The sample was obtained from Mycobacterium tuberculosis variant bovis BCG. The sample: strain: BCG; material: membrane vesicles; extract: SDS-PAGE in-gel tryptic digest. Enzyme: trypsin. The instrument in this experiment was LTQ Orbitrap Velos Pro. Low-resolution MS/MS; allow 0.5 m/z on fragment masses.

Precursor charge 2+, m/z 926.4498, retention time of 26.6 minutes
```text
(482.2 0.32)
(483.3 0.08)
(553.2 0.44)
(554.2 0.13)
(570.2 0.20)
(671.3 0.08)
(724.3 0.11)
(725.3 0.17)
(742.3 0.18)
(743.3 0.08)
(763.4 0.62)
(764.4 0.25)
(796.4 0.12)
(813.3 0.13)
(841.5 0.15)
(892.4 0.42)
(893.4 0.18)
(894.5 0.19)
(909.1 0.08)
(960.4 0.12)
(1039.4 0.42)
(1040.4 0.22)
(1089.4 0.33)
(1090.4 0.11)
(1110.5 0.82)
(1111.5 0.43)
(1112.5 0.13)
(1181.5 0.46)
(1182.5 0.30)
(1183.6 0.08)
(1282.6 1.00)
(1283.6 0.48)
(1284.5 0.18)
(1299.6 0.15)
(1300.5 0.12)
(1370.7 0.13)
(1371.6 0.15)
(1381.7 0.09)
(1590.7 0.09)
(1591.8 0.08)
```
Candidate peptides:
- AVADNVTAAM[Oxidation]EPIAGYSR, high
Modifications: oxidation on M10
Chemical formula: C78H126N22O28S
Calculated monoisotopic mass: 1850.8833 Da
Bond coverage: 11 of 17
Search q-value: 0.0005
Order not shown by the fragments: A1-V2, A3-N5, P12-I13, G15-Y16, S17-R18
Matched peaks:
y4: 482.2
y4 isotope: 483.3
y5: 553.2
y5 isotope: 554.2
b6: 570.2
b7: 671.3
b8-H2O: 724.3
b8-NH3: 725.3
b8: 742.3
b8 isotope: 743.3
y7: 763.4
y7 isotope: 764.4
b9-NH3: 796.4
b9: 813.3
y16(2+): 841.5
y8: 892.4
y8 isotope: 893.4
b10: 960.4
y9: 1039.4
y9 isotope: 1040.4
b11: 1089.4
b11 isotope: 1090.4
y10: 1110.5
y10 isotope: 1111.5
y11: 1181.5
y11 isotope: 1182.5
y12: 1282.6
y12 isotope: 1283.6
b13: 1299.6
b13 isotope: 1300.5
b14: 1370.7
y13: 1381.7
b16: 1590.7
b16 isotope: 1591.8